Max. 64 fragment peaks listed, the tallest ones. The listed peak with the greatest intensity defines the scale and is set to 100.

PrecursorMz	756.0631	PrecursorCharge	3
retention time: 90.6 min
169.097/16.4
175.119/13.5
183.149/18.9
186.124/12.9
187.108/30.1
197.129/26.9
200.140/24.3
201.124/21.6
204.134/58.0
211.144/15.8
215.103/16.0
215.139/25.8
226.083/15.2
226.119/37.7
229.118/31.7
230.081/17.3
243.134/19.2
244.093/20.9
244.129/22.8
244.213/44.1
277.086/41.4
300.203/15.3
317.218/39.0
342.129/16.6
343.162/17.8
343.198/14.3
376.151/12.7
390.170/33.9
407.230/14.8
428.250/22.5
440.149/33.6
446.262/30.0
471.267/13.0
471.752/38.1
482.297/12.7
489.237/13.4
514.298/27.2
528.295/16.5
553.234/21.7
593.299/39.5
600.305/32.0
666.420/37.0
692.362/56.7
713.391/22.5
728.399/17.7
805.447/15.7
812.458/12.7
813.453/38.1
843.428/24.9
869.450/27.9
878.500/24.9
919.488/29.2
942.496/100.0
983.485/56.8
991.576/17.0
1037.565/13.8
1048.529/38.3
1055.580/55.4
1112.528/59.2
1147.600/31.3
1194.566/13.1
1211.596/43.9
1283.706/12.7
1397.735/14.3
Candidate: VDKPLLM(ox)EIVENIYM(ox)EIGK
Match confidence: very high
Modified residues: oxidation on M7 and oxidation on M15
Monoisotopic mass: 2265.1636 Da
Mass error: +1.7 ppm
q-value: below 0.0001
Protein match: Uncharacterized protein (EHI_035430, C4LXX4)
Residues: 1370-1388
Species: Entamoeba histolytica
Measured neutral mass: 2265.167 Da
Assignments: 204.134 [y2] | 317.218 [y3] | 446.262 [y4] | 593.299 [y5] | 869.450 [y7] | 983.485 [y8] | 1112.528 [y9] | 1211.596 [y10] | 215.103 [b2] | 343.198 [b3] | 666.420 [b6] | 813.453 [b7] | 407.230 [b7^2] | 942.496 [b8] | 471.752 [b8^2] | 1055.580 [b9] | 528.295 [b9^2] | 1283.706 [b11] | 1397.735 [b12] | 186.124 [y2-18] | 428.250 [y4-18] | 692.362 [y6-64] | 805.447 [y7-64] | 919.488 [y8-64] | 1048.529 [y9-64] | 1147.600 [y10-64] | 1194.566 [y10-17] | 878.500 [b8-64] | 991.576 [b9-64] | 1037.565 [b9-18] | 187.108 [a2] | 183.149 [int. PL-28] | 201.124 [int. VE-28] | 211.144 [int. PL] | 215.139 [int. EI-28] | 226.083 [int. EN-18] | 229.118 [int. VE] | 243.134 [int. EI] | 244.093 [int. EN] | 244.129 [int. DK] | 277.086 [int. M(ox)E] | 343.162 [int. VEN] | 390.170 [int. LM(ox)E] | 440.149 [int. YM(ox)E] | 471.267 [int. PLLM(ox)] | 489.237 [int. M(ox)EIV] | 553.234 [int. IYM(ox)E] | 600.305 [int. PLLM(ox)E] | 713.391 [int. PLLM(ox)EI]

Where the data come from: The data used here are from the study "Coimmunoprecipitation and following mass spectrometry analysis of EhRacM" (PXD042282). Sample organism: Entamoeba histolytica HM-1:IMSS. Recorded for this sample: strain: HM-1:IMSS; material: trophozoites; genotype: empty vector (pEhEx-HA mock); treatment: DSP crosslinking; medium: BIS medium; extract: anti-HA co-immunoprecipitation eluate. The protease here was trypsin. Data acquired on Orbitrap Fusion Lumos.